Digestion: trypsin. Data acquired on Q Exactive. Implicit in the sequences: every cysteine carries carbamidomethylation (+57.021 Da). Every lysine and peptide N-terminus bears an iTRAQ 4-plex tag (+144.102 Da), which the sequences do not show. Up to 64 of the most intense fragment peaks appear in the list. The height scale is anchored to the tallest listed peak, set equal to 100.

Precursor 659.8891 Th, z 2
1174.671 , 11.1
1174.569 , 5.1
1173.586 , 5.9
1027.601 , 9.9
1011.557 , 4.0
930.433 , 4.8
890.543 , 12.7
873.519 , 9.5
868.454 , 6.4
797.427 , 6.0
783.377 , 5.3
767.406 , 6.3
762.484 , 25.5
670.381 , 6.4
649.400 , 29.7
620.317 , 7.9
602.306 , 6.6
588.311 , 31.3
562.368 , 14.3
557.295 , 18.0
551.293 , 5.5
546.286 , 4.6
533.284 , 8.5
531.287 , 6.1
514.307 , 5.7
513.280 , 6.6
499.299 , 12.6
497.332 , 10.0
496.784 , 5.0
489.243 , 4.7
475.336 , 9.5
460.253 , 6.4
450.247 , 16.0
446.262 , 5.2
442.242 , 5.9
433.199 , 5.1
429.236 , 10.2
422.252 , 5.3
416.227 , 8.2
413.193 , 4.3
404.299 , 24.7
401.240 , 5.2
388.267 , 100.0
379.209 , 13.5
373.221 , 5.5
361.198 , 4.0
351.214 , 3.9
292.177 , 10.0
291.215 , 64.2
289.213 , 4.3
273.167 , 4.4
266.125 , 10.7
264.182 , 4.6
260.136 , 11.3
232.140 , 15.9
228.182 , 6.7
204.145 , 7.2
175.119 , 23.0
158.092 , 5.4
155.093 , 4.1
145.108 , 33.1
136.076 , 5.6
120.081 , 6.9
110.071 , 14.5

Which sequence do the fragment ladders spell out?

The precursor ion at m/z 659.8891 carries charge 2+, so its neutral mass is 1317.764 Da.

For the y series, read from the C-terminus and start from water plus a proton (19.018):
y1 291.215: +272.197 = K(+144.10)
y2 404.299: +113.084 = L/I
y3 475.336: +71.037 = A
y4 562.368: +87.032 = S
y5 649.400: +87.032 = S
y6 762.484: +113.084 = L/I
y7 890.543: +128.059 = Q
y8 1027.601: +137.058 = H
Subtracting the last y ion from MH+: 291.17 = F with the terminal +144.10

Here is the b series, read from the N-terminus and starting from a proton (1.007):
b1 292.177: +291.170 = F with the terminal +144.10
b2 429.236: +137.059 = H
b3 557.295: +128.059 = Q
b4 670.381: +113.086 = L/I

The matched peptide is FHQLSSAIK, calculated mass 1317.765 Da. The masses do not tell L from I, so that choice is not read from the ladders.

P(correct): 99%
Annotation:
| m/z | ion |
|---|---|
| 291.215 | y1 |
| 145.108 | intact tag |
| 649.400 | y5 |
| 762.484 | y6 |
| 404.299 | y2 |
| 557.295 | b3 |
| 110.071 | imm H |
| 562.368 | y4 |
| 379.209 | b5++ |
| 890.543 | y7 |
| 429.236 | b2 |
| 292.177 | b1 |
| 1027.601 | y8 |
| 475.336 | y3 |
| 873.519 | y7-NH3 |
| 120.081 | imm F |
| 670.381 | b4 |
| 514.307 | y8++ |
| 401.240 | a2 |
| 264.182 | a1 |